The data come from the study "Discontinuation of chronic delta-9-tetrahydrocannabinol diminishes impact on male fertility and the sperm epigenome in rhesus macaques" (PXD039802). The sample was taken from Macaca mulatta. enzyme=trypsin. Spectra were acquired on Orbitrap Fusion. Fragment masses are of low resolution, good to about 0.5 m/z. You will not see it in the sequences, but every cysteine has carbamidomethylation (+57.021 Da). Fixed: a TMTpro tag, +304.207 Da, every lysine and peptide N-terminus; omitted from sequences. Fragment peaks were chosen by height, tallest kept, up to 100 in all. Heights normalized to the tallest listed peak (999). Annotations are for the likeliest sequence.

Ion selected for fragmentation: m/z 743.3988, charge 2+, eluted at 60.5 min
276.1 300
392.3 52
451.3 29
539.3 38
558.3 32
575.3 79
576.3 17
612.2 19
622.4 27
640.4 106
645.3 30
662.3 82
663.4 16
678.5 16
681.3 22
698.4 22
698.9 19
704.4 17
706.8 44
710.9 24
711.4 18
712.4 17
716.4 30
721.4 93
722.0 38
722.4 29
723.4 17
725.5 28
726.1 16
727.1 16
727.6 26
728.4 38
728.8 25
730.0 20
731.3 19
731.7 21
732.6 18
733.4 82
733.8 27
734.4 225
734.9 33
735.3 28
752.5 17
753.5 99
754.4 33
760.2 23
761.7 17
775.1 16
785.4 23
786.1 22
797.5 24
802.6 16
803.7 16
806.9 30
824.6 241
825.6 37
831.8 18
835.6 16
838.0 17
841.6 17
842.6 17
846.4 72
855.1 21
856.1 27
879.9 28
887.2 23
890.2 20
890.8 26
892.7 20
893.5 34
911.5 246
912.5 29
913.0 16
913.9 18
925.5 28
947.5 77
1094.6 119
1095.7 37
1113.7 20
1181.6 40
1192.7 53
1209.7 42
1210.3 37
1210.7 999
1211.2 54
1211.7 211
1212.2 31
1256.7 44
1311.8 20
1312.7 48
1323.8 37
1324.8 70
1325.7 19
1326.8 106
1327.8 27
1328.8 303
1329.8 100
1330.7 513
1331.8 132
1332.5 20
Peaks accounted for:
  276.1 y2+
  575.3 y5+
  662.3 y6+
  733.4 y7+
  846.4 y8+
  947.5 y9+
  1094.6 y10+
  392.3 b1+
  539.3 b2+
  640.4 b3+
  753.5 b4+
  824.6 b5+
  911.5 b6+
  1095.7 b8+
  1210.7 b9+
  558.3 y5-NH3+
  645.3 y6-NH3+
  716.4 y7-NH3+
  622.4 b3-H2O+
  893.5 b6-H2O+
  1192.7 b9-H2O+
  725.5 a4+
  734.4 precursor-H2O++
  576.3 y5+ M+1
  663.4 y6+ M+1
  754.4 b4+ M+1
  825.6 b5+ M+1
  912.5 b6+ M+1
Best candidate: SFTLASPSDTR, near certain, 99%
Precursor error: +2.3 ppm
Intensity explained: 51%
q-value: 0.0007
Measured neutral mass: 1484.783 Da
Stretches of unproven order: P7-S8, T10-R11